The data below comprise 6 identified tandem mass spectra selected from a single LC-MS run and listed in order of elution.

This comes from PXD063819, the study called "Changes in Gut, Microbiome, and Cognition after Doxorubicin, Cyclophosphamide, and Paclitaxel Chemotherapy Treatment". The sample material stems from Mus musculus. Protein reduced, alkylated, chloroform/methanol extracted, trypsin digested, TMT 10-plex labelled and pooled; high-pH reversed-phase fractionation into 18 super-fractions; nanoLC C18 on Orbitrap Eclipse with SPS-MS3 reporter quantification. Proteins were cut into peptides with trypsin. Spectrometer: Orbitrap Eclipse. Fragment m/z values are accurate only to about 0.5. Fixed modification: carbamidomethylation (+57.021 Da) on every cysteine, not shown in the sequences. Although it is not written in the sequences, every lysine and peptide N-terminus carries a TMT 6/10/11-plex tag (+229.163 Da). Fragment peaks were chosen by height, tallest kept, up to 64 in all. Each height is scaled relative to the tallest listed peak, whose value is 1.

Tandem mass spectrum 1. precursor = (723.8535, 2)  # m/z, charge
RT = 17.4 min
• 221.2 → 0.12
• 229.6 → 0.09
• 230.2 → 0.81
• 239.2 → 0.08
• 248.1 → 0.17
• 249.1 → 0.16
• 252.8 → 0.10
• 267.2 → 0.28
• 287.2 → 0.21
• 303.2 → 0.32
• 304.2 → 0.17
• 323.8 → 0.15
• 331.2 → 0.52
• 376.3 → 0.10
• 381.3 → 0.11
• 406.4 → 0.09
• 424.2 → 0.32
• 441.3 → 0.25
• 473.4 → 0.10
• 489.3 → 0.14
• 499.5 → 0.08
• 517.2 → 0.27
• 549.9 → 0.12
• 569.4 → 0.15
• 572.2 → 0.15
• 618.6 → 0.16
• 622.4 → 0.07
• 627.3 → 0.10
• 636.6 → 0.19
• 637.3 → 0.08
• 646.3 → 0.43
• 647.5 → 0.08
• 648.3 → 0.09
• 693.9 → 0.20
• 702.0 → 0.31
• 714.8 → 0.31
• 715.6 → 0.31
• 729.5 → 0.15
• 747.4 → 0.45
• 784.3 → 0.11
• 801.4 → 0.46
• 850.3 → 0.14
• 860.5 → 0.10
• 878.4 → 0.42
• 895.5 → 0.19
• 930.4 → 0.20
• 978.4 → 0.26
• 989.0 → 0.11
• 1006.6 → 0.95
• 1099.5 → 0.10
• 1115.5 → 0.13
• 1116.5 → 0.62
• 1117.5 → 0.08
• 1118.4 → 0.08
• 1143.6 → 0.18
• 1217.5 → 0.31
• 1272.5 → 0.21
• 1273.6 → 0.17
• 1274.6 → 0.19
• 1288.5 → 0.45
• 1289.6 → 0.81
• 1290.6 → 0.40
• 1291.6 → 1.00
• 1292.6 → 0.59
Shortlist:
- TWETMQHER (99%)
Monoisotopic mass: 1445.6924 Da
Cleavages seen: 8 of 8
From protein: Gasdermin-D (Gsdmd, Q9D8T2)
Interpreted peaks: 304.2: y2, 441.3: y3, 569.4: y4, 801.4: y6, 930.4: y7, 1116.5: y8, 331.2: b1, 517.2: b2, 646.3: b3, 747.4: b4, 878.4: b5, 1006.6: b6, 1143.6: b7, 1272.5: b8, 287.2: y2-NH3, 424.2: y3-NH3, 1099.5: y8-NH3, 549.9: y8-H2O^2, 729.5: b4-H2O, 860.5: b5-H2O, 303.2: a1, 489.3: a2, 714.8: precursor-H2O^2, 647.5: b3 M+1, 1117.5: y8 M+1, 1273.6: b8 M+1

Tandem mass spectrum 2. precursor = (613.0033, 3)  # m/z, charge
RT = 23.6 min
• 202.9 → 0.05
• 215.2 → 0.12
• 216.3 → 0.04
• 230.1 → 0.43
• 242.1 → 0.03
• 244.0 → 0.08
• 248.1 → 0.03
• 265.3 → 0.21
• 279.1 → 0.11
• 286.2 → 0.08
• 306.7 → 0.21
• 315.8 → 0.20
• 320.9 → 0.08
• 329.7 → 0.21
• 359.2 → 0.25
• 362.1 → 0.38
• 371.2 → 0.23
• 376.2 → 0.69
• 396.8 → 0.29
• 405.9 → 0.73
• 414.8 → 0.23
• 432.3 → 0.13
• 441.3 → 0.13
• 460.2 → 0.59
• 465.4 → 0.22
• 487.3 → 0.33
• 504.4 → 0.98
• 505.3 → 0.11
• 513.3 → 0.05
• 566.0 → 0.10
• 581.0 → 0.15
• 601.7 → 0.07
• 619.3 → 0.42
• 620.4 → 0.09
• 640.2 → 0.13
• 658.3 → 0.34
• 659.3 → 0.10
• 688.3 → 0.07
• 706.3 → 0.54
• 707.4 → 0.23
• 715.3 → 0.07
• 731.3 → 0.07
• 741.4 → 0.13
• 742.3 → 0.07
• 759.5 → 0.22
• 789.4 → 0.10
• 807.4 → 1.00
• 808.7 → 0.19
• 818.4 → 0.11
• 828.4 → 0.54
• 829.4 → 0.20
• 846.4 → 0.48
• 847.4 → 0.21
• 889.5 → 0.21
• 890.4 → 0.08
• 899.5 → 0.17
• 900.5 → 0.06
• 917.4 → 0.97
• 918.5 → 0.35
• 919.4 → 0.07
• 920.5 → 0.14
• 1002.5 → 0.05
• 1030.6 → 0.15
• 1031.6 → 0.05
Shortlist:
- ETPTTSAITSDQK (99%)
Monoisotopic mass: 1835.9882 Da
Cleavages seen: 11 of 12
From protein: Protein FAM234B (Fam234b, Q8BYI8)
Interpreted peaks: 376.2: y1, 504.4: y2, 619.3: y3, 706.3: y4, 807.4: y5, 920.5: y6, 359.2: b1, 460.2: b2, 658.3: b4, 759.5: b5, 846.4: b6, 917.4: b7, 1030.6: b8, 688.3: y4-H2O, 789.4: y5-H2O, 741.4: b5-H2O, 828.4: b6-H2O, 414.8: b6-H2O^2, 432.3: a2, 487.3: y2-NH3 or y7-H2O^2, 505.3: y2 M+1, 620.4: y3 M+1, 659.3: b4 M+1, 707.4: y4 M+1, 742.3: b5-H2O M+1, 829.4: b6-H2O M+1, 847.4: b6 M+1, 918.5: b7 M+1, 1031.6: b8 M+1

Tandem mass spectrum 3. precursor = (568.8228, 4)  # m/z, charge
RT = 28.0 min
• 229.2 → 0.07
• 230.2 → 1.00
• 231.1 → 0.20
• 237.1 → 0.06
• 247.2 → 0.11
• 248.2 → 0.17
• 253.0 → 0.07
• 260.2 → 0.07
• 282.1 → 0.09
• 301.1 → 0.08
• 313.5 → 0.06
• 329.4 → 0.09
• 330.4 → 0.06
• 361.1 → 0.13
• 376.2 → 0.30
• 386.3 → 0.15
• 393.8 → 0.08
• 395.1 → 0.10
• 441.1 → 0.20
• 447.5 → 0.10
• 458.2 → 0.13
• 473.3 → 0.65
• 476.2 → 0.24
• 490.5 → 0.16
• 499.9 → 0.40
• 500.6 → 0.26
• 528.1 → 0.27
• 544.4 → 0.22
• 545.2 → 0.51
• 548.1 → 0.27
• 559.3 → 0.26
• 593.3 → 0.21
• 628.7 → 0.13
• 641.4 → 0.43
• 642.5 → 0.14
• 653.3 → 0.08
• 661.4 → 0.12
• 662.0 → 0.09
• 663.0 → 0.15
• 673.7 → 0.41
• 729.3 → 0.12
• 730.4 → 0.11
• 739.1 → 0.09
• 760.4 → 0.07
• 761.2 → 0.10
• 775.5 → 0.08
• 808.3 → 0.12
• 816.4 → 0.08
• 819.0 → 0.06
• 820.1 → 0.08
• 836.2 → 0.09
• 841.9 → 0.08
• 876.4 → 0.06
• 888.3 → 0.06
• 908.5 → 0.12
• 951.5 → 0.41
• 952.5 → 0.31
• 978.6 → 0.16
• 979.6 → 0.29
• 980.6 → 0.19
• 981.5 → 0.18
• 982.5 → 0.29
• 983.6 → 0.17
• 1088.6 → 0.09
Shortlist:
- VETNYDHWKPAPK (99%)
Monoisotopic mass: 2271.2620 Da
Cleavages seen: 9 of 12
From protein: N-acylethanolamine-hydrolyzing acid amidase (Naaa, Q9D7V9)
Interpreted peaks: 376.2: y1, 473.3: y2, 237.1: y2^2, 544.4: y3, 641.4: y4, 499.9: y5^2, 661.4: y7^2, 458.2: b2, 559.3: b3, 951.5: b6, 476.2: b6^2, 1088.6: b7, 545.2: b7^2, 816.4: b9^2, 642.5: y4 M+1, 952.5: b6 M+1

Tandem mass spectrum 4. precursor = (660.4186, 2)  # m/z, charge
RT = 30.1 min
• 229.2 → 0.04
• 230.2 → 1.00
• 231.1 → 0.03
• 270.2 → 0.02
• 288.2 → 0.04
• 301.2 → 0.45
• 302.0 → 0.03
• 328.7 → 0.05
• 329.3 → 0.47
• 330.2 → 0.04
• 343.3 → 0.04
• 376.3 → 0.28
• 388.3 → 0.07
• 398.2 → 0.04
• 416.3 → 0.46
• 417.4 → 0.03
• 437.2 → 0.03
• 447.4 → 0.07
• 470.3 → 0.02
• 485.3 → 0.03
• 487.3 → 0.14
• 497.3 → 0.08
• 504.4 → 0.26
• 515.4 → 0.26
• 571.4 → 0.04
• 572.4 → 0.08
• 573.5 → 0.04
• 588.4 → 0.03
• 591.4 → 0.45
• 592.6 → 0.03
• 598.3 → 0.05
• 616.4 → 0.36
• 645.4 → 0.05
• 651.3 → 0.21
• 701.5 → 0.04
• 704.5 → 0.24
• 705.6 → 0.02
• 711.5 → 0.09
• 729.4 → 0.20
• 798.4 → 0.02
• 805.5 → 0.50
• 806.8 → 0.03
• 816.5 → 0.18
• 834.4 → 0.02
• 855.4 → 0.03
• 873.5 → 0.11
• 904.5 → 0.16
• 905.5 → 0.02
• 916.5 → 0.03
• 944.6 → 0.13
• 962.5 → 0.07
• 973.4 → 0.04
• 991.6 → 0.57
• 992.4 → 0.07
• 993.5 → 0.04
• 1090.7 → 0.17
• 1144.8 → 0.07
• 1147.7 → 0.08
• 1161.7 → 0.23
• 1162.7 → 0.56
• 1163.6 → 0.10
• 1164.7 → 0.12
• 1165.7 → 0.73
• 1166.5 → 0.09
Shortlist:
- VSVTLSGAK (99%)
Monoisotopic mass: 1318.8226 Da
Cleavages seen: 8 of 8
From protein: Pancreatic lipase-related protein 2 (Pnliprp2, P17892)
Interpreted peaks: 376.3: y1, 447.4: y2, 504.4: y3, 591.4: y4, 704.5: y5, 805.5: y6, 904.5: y7, 991.6: y8, 329.3: b1, 416.3: b2, 515.4: b3, 616.4: b4, 729.4: b5, 816.5: b6, 873.5: b7, 944.6: b8, 398.2: b2-H2O, 497.3: b3-H2O, 598.3: b4-H2O, 711.5: b5-H2O, 798.4: b6-H2O, 855.4: b7-H2O, 301.2: a1, 388.3: a2, 588.4: a4, 701.5: a5, 916.5: a8, 487.3: a3 or y3-NH3, 651.3: precursor-H2O^2, 417.4: b2 M+1, 705.6: y5 M+1, 905.5: y7 M+1, 992.4: y8 M+1

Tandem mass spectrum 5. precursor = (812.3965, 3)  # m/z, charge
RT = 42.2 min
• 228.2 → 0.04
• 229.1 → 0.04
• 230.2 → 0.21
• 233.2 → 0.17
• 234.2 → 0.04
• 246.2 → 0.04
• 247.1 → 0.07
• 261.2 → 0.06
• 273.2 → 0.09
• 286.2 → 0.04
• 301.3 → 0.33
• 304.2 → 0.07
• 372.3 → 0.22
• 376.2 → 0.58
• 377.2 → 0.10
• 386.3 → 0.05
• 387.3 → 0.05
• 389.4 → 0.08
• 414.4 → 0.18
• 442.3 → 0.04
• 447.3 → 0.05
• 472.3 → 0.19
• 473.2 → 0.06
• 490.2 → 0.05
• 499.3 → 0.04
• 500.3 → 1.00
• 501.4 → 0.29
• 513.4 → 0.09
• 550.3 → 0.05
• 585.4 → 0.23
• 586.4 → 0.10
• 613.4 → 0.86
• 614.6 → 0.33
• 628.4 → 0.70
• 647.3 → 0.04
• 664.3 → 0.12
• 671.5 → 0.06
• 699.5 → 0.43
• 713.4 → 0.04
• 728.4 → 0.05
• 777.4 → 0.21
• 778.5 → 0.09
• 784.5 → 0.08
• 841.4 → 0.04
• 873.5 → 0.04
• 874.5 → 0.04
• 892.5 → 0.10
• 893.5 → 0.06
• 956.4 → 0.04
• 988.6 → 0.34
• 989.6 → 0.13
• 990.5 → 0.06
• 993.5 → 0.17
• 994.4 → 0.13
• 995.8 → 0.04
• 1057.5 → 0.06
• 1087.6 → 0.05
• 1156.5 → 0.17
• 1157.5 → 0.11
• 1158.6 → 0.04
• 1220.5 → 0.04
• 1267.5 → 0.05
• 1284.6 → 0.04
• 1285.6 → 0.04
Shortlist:
- AAQIPYDVQYTDINYM[Oxidation]ER (99%)
Monoisotopic mass: 2434.1678 Da
Cleavages seen: 14 of 17
From protein: Sucrase-isomaltase, intestinal (Sis, F8VQM5)
Interpreted peaks: 304.2: y2, 728.4: y5, 841.4: y6, 956.4: y7, 1057.5: y8, 1220.5: y9, 301.3: b1, 372.3: b2, 500.3: b3, 613.4: b4, 873.5: b6, 988.6: b7, 1087.6: b8, 993.5: b15^2, 286.2: y2-H2O, 273.2: a1, 472.3: a3, 585.4: a4, 501.4: b3 M+1, 989.6: b7 M+1

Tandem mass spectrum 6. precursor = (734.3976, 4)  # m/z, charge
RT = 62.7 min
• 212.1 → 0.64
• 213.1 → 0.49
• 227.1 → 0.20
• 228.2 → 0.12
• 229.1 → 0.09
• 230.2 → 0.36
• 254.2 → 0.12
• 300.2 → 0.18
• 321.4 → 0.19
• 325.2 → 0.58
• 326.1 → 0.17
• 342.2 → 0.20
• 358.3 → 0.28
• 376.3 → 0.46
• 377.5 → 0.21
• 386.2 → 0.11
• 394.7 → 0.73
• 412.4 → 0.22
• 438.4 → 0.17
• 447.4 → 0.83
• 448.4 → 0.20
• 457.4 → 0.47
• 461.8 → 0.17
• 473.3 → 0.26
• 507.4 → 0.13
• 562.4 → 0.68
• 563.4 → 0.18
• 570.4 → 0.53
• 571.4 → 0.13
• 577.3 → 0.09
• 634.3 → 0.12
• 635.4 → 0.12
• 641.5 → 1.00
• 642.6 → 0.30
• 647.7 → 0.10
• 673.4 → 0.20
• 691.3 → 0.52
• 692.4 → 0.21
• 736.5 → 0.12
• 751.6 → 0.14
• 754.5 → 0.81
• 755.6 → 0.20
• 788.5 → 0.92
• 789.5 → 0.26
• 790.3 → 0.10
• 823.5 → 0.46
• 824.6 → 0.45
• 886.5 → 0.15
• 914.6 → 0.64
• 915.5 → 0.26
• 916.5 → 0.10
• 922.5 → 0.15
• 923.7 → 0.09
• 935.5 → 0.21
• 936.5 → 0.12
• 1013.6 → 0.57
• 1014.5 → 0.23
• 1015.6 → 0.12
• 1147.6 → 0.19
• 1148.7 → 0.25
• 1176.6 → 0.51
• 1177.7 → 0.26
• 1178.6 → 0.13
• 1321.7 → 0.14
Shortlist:
- QVLALCVYPNLLSSPDFPEDAK (99%)
Monoisotopic mass: 2933.5614 Da
Cleavages seen: 16 of 21
From protein: Alanine aminotransferase 1 (Gpt, Q8QZR5)
Interpreted peaks: 376.3: y1, 447.4: y2, 562.4: y3, 691.3: y4, 788.5: y5, 394.7: y5^2, 935.5: y6, 1147.6: y8, 1321.7: y10, 358.3: b1, 457.4: b2, 570.4: b3, 641.5: b4, 321.4: b4^2, 754.5: b5, 914.6: b6, 1013.6: b7, 1176.6: b8, 673.4: y4-H2O, 736.5: b5-H2O, 1148.7: a8, 448.4: y2 M+1, 563.4: y3 M+1, 571.4: b3 M+1, 642.6: b4 M+1, 692.4: y4 M+1, 755.6: b5 M+1, 789.5: y5 M+1, 915.5: b6 M+1, 936.5: y6 M+1, 1014.5: b7 M+1, 1177.7: b8 M+1